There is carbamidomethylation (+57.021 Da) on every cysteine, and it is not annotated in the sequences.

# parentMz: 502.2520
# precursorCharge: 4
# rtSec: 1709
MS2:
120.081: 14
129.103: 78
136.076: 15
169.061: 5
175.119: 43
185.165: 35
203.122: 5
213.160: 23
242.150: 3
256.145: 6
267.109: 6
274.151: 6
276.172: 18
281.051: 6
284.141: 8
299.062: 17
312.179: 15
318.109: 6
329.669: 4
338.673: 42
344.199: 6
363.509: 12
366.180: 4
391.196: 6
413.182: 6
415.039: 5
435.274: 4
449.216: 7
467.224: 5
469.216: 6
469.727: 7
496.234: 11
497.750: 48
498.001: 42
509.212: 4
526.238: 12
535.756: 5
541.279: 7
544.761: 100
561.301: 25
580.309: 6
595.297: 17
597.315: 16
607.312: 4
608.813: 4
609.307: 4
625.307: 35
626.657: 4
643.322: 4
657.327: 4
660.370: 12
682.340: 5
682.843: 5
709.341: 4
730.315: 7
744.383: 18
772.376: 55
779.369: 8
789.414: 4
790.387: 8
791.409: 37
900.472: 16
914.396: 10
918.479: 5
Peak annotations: y1 +R 175.119 | y3 +TD 391.196 | y4++ +R 274.151 | y5++ +E 338.673 | y7++ +WE 496.234 | y8++ +P 544.761 | y8+++ 363.509 | y9++ +K 608.813 | y10++ +F 682.340 | y15+++ 607.312 | b7 643.322 | b8 +F 790.387 | b9 +K 918.479 | y5-H2O++ 329.669 | y8-H2O++ 535.756 | b2-H2O 169.061 | b5-H2O 469.216 | b6-H2O 526.238 | b7-H2O 625.307 | b8-H2O 772.376 | b9-H2O 900.472 | precursor-H2O++++ 497.750 | precursor-NH3++++ 498.001 | internal PW-CO 256.145 | internal FK 276.172 | internal PW 284.141 | internal PWE 413.182 | internal KPWE 541.279 | immonium F 120.081 | y10++ 13C 682.843
Match: EGSGRGVFKPWEERTDR
P(correct): 99%
Elemental formula: C86H132N28O28
Monoisotopic mass: 2004.9766 Da
Precursor mass error: +1.1 ppm
Matched intensity: 56%
Bond coverage: 9 of 16
Precursor neutral mass: 2004.979 Da
Stretches of unproven order: E1-G2, S3-V7, W11-E12, T15-D16

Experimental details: Sample origin: Homo sapiens. Digestion protease: trypsin. Frag. method: HCD.